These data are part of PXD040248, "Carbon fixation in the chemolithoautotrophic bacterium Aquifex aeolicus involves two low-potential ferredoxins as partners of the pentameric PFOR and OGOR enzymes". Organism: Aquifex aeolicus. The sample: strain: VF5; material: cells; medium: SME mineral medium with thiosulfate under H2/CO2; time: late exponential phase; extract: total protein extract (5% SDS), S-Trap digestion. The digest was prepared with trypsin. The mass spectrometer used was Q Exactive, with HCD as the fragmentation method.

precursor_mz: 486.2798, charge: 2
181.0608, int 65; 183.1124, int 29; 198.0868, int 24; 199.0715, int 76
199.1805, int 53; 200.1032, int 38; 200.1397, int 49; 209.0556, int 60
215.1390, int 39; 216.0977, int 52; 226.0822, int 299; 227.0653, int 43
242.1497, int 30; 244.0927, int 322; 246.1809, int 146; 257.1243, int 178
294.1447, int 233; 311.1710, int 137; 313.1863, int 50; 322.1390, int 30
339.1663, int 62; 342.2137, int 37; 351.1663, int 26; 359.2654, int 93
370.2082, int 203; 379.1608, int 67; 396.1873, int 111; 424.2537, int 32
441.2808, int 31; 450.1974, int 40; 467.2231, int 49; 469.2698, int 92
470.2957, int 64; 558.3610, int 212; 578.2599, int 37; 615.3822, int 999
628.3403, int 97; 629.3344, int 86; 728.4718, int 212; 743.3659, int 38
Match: ENIGAQLVK
Probability: 99%
Modified residues: none; Calculated mass: 970.5447 Da; Error: +0.3 ppm; Intensity explained: 70%; Cleavages seen: 5 of 8; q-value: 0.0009; Protein match: Chaperonin GroEL (groEL, O67943); Position in protein: 67-75; Precursor neutral mass: 970.545 Da; Termini: one end was not made by the enzyme; Order not shown by the fragments: E1-N2, A5-Q6, V8-K9
Fragment annotation:
  246.1809 y2
  359.2654 y3
  558.3610 y5
  615.3822 y6
  728.4718 y7
  244.0927 b2
  470.2957 y4-NH3
  226.0822 b2-H2O
  227.0653 b2-NH3
  339.1663 b3-H2O
  396.1873 b4-H2O
  467.2231 b5-H2O
  216.0977 a2
  200.1032 int AQ
  242.1497 int QL
  257.1243 int GAQ
  313.1863 int AQL
  370.2082 int IGAQ